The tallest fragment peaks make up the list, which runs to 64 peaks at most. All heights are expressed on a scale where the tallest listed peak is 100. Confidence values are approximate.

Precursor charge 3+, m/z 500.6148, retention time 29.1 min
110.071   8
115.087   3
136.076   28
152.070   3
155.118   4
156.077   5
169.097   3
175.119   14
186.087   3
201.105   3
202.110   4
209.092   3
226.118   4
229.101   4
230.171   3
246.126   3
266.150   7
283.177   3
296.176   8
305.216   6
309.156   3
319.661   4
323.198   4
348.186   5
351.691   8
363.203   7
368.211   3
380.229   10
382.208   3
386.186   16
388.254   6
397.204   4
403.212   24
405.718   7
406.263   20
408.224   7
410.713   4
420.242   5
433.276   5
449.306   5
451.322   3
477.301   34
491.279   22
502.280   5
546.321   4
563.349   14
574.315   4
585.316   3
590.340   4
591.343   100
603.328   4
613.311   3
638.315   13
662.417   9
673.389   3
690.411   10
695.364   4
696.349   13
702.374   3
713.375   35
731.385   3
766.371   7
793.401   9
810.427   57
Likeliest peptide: none found
Precursor neutral mass: 1498.823 Da

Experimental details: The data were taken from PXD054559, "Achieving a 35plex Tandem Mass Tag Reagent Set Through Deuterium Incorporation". The sample comes from Homo sapiens. Proteolysis: trypsin. Method used for fragmentation: HCD.